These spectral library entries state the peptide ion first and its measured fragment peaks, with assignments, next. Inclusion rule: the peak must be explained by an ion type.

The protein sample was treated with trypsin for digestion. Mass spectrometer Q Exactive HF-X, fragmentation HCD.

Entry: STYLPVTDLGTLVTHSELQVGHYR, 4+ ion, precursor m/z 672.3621
136.078 [1000] <Imm-Y>; 161.094 [175] <a2>
169.136 [752] <int. PV-CO>; 189.090 [200] <b2>
197.131 [409] <int. PV>; 201.126 [93] <int. VT>
272.162 [118] <int. LGT>; 298.180 [114] <int. PVT>
334.144 [886] <b3-H2O>; 352.155 [454] <b3>
413.209 [170] <int. PVTD>; 465.241 [118] <b4>
532.267 [154] <y4>; 663.840 [117] <y11++>
713.371 [114] <y12++>; 741.401 [546] <y20+++>
848.954 [331] <y15++>; 905.501 [153] <y16++>
963.009 [145] <y17++>; 1004.538 [150] <y18-H2O++>
1013.535 [696] <y18++>; 1063.071 [132] <y19++>
1088.564 [133] <y9>
How sure: very high

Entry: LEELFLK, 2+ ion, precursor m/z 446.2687
102.057 [112] <Imm-E>; 120.083 [266] <Imm-F>
129.104 [265] <y1-H2O>; 130.088 [232] <y1-NH3>
147.115 [472] <y1>; 215.142 [1000] <a2>
233.168 [68] <int. LF-CO>; 242.189 [64] <y2-H2O>
243.137 [559] <b2>; 260.200 [454] <y2>
261.163 [80] <int. LF>; 354.171 [71] <b3-H2O>
372.182 [218] <b3>; 407.271 [254] <y3>
520.355 [181] <y4>; 631.390 [79] <y5-H2O>
632.380 [67] <y5-NH3>; 649.400 [706] <y5>
760.434 [141] <y6-H2O>; 778.444 [709] <y6>
How sure: very high

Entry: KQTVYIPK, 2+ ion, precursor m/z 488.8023
101.073 [123] <Imm-Q>; 129.104 [1000] <y1-H2O>
130.088 [160] <y1-NH3>; 136.078 [181] <Imm-Y>
147.115 [352] <y1>; 226.158 [125] <y2-H2O>
240.137 [115] <b2-NH3>; 244.169 [628] <y2>
257.165 [107] <b2>; 364.192 [93] <int. TVY>
480.292 [89] <precursor-NH3++>; 720.440 [107] <y6>
733.438 [113] <b6>; 848.503 [87] <y7>
How sure: very high